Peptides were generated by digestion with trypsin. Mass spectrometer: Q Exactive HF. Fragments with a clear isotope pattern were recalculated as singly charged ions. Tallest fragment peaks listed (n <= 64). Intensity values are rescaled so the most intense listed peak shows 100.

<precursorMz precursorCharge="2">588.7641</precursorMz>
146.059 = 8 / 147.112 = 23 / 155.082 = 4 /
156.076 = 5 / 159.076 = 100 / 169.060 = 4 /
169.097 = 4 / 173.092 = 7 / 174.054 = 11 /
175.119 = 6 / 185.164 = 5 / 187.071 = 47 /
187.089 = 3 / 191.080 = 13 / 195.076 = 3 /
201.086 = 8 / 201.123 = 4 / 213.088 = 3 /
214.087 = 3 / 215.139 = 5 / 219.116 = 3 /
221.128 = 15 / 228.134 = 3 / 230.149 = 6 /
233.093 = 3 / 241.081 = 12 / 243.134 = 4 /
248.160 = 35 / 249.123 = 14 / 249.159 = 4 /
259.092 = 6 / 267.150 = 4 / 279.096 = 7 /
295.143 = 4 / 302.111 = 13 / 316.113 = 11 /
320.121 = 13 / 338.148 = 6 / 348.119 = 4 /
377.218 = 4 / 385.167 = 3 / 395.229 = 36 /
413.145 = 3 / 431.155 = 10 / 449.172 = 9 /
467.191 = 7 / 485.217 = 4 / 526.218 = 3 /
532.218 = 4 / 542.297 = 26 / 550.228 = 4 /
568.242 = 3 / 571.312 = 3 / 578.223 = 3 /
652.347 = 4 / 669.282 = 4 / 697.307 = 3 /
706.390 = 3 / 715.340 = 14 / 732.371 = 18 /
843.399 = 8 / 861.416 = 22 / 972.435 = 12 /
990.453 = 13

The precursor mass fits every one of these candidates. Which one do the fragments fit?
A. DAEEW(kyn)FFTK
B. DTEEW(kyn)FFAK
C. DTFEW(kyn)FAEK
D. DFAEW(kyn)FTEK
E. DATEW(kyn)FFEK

Which one? A, DAEEW(kyn)FFTK.

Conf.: 0.90
Peak assignments:
  147.112 y1
  159.076 a2
  169.060 b2-H2O
  173.092 internal AE-CO
  187.071 b2
  201.086 internal AE
  221.128 internal FT-CO
  230.149 y2-H2O
  241.081 internal EE-H2O
  248.160 y2
  249.123 internal FT
  259.092 internal EE
  267.150 internal FF-CO
  295.143 internal FF
  302.111 internal EW(kyn)-H2O
  316.113 b3
  320.121 internal EW(kyn)
  338.148 internal W(kyn)F
  377.218 y3-H2O
  395.229 y3
  467.191 internal EW(kyn)F
  485.217 internal W(kyn)FF
  542.297 y4
  715.340 y5-NH3
  732.371 y5
  843.399 y6-H2O
  861.416 y6
  972.435 y7-H2O
  990.453 y7